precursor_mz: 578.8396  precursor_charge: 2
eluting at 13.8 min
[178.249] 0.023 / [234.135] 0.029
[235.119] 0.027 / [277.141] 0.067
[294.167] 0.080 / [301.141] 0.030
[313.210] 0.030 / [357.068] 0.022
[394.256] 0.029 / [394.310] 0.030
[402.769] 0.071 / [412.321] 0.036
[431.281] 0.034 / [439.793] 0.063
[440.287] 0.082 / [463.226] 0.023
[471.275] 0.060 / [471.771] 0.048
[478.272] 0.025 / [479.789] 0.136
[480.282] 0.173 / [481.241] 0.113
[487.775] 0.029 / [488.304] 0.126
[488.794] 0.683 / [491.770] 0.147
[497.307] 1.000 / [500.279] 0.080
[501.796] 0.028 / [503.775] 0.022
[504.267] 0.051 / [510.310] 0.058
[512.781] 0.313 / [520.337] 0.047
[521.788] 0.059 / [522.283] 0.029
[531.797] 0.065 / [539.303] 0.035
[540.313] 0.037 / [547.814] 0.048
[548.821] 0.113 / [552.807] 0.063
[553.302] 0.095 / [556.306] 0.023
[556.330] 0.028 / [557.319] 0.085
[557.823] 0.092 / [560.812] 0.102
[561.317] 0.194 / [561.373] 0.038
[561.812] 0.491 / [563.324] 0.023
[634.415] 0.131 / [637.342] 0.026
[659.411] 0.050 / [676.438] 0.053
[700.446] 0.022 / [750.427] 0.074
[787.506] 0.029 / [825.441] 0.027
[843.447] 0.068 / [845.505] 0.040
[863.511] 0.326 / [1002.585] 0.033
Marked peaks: b2-NH3 at 277.141, b2 at 294.167, b6-NH3 2+ at 394.256, b6 2+ at 402.769, b7 2+ at 431.281, b8-NH3 2+ at 479.789, y4 at 481.241, b8 2+ at 488.304, y8-NH3 2+ at 501.796, y8 2+ at 510.310, b4 at 520.337, y5 at 637.342, b5-NH3 at 659.411, b5 at 676.438, y6 at 750.427, b6-NH3 at 787.506, y7 at 863.511, y8-NH3 at 1002.585
Peptide call: HRLLRKGNY (99%)
Molecular formula: C51H85N19O12; Explained intensity: 22%; Backbone bonds with an ion: 8 of 8

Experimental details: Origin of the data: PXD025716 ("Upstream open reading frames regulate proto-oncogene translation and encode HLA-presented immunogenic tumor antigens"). The sample material stems from Homo sapiens. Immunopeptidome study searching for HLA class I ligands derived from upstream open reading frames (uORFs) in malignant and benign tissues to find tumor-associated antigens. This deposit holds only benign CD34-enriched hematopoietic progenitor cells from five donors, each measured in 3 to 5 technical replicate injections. The sample: material: CD34-enriched hematopoietic progenitor cells from mobilized blood; clinical group: benign (no hematological malignancy); extract: HLA class I peptides (W6/32 immunoaffinity); method: nano-LC-MS/MS, Orbitrap Fusion Lumos, CID, positive. The spectra come from peptides that were not subjected to protease digestion. MS2 fragmentation method: CID.